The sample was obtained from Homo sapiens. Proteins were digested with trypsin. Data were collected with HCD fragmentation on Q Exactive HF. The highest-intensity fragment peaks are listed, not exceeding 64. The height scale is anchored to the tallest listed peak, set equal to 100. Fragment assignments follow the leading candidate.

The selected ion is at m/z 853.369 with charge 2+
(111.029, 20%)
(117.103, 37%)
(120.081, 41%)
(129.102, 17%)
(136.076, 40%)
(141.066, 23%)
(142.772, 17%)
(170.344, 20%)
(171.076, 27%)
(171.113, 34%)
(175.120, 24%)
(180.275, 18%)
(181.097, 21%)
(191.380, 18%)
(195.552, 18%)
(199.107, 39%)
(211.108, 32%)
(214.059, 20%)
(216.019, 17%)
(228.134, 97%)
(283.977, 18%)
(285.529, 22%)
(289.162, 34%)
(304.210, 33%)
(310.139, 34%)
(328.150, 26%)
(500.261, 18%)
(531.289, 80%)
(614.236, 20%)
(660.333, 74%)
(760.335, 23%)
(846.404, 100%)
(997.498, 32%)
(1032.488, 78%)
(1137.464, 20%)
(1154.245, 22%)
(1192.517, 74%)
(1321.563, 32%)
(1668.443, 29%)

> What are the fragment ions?
y1	175.120
y2	289.162
internal-EPT-H2O	310.139
internal-EPT	328.150
y4	531.289
y5	660.333
y11 2+	760.335
y6	846.404
y7	1032.488
y8	1192.517
y9	1321.563

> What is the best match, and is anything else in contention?
GEPTEC[Carbamidomethyl]WWEEINR
Match confidence: very high, 99%

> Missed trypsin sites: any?
Zero.

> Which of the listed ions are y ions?
y1, y2, y4, y5, y6, y7, y8, y9 and y11.